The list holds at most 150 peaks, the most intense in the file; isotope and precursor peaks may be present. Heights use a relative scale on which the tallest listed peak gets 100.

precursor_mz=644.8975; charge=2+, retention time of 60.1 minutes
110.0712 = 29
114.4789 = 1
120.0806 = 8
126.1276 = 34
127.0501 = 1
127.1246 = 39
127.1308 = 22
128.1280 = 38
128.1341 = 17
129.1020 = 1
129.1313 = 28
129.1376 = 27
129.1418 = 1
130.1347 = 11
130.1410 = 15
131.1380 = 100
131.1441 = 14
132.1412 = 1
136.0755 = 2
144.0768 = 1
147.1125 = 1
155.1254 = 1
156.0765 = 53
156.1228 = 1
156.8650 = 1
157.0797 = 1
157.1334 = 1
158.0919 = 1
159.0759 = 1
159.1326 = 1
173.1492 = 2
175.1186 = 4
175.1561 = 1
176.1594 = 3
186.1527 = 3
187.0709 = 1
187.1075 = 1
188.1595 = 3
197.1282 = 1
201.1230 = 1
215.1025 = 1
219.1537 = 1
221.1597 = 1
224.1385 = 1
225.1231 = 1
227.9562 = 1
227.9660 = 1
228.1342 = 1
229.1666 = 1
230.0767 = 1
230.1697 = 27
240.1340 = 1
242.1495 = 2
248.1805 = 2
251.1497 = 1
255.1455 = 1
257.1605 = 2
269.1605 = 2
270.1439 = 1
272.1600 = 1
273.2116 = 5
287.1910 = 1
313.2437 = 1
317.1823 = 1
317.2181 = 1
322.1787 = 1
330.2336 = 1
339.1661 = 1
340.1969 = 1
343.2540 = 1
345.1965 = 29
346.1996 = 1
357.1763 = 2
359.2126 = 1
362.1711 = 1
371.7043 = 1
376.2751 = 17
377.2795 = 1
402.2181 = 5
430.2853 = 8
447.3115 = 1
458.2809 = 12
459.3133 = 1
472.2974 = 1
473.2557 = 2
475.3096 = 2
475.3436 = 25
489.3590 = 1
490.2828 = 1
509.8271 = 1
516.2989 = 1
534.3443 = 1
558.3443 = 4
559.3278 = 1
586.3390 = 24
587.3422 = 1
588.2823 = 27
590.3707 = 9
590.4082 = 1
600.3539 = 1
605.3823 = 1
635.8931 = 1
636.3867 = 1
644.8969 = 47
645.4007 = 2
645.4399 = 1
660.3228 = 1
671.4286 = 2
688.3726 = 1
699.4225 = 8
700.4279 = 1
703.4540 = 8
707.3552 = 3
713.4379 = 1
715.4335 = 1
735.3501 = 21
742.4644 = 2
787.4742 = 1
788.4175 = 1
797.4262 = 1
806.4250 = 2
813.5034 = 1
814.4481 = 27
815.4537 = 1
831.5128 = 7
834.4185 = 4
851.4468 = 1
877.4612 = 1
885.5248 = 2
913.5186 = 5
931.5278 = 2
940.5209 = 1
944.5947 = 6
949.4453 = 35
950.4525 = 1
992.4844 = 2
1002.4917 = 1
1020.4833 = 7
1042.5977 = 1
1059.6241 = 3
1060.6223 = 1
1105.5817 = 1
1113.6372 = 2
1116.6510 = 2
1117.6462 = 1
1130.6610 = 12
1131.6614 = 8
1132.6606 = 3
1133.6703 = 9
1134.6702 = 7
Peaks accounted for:
y1 +K(+229.16) 376.28
y2 +V 475.34
y3 +D 590.37
y4 +I 703.45
y5 +Q 831.51
y6 +I 944.59
b1 +(+229.16)-D 345.20
b2 +I 458.28
b3 +Q 586.34
b4 +I 699.42
b5 +D 814.45
b6 +V 913.52
y5-H2O 813.50
b5-NH3 797.43
a2 430.29
a3 558.34
a4 671.43
a6 885.52
prec-H2O^2+ 635.89
prec-NH3^2+ 636.39
prec^2+ 644.90
QID internal 357.18
whole tag 230.17
tag reporter 126.13
tag reporter 127.12
tag reporter 127.13
tag reporter 128.13
tag reporter 128.13
tag reporter 129.13
tag reporter 129.14
tag reporter 129.14
tag reporter 130.13
tag reporter 130.14
tag reporter 131.14
tag reporter 131.14
tag reporter isotope 132.14
b1 isotope 346.20
y1 isotope 377.28
b3 isotope 587.34
prec^2+ isotope 645.40
b4 isotope 700.43
b5 isotope 815.45
First choice: (+229.16)-DIQIDVK(+229.16)
Reliability: 99%
Alternative assignments: none close
Modifications: a TMT 6/10/11-plex tag on the N-terminus and a TMT 6/10/11-plex tag on K7 | Elemental formula: C52[13C]8H103N11[15N]2O17 | Calculated mass: 1287.7804 Da | Error: +0.0 ppm | Share of listed intensity explained: 65% | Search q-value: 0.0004 | Precursor neutral mass: 1287.780 Da | Residues whose order the peaks leave open: none

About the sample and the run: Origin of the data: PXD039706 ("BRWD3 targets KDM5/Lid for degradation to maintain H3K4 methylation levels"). The biological material was derived from Drosophila melanogaster. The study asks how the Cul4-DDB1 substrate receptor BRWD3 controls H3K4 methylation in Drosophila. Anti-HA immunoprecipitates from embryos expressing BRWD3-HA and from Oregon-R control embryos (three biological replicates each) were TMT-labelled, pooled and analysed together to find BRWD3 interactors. Recorded for this sample: material: embryos; time: 18-24 h after egg laying; extract: anti-HA immunoprecipitation; mixed conditions: BRWD3-HA IP and Oregon-R control IP, 3 replicates each. Proteins were proteolysed with trypsin. Instrument and fragmentation method: Orbitrap Fusion, HCD.